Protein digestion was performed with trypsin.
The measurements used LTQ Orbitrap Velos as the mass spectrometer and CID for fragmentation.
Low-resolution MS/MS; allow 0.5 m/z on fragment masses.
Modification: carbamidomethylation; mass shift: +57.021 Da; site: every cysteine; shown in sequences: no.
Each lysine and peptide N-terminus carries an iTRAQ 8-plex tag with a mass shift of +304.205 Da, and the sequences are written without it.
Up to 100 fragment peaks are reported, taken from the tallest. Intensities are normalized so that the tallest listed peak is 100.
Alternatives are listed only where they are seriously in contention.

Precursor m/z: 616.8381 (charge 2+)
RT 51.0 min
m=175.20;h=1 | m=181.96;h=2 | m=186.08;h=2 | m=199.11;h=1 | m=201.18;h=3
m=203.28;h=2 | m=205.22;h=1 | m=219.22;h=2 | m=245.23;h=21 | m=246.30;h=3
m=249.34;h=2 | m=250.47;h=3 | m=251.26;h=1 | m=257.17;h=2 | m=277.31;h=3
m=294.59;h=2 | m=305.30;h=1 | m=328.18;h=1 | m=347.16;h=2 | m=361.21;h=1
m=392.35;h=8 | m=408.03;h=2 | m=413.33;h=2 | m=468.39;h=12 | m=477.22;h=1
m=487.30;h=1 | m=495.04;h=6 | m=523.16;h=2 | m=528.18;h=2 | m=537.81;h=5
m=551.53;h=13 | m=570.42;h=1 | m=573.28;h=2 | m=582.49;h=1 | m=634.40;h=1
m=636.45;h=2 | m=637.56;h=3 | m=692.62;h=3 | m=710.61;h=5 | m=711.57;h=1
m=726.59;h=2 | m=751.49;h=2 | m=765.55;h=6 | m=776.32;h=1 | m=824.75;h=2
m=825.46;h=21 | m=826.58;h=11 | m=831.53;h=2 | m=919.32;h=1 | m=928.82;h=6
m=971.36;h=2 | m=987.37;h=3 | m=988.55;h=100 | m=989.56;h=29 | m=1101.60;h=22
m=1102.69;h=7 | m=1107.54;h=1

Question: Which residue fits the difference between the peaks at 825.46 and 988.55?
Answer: gap=163.09; residue=tyrosine (Y); residue mass=163.06

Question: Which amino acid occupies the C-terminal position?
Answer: Leucine or isoleucine, L/I.

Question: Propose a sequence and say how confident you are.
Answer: YELDYIL
ID confidence: 99%

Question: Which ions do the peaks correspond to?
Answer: 245.23 y2 | 468.39 b1 | 710.61 b3 | 711.57 b3 iso1 | 765.55 y6 | 825.46 b4 | 826.58 b4 iso1 | 988.55 b5 | 989.56 b5 iso1 | 1101.60 b6 | 1102.69 b6 iso1

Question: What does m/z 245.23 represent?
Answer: You are looking at y2 at m/z 245.23, which corresponds to the last 2 residues (IL), charge 1+.

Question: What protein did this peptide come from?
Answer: Splicing factor 3B subunit 1 (Sf3b1, G3V7T6, Rattus norvegicus), residues 1298 to 1304.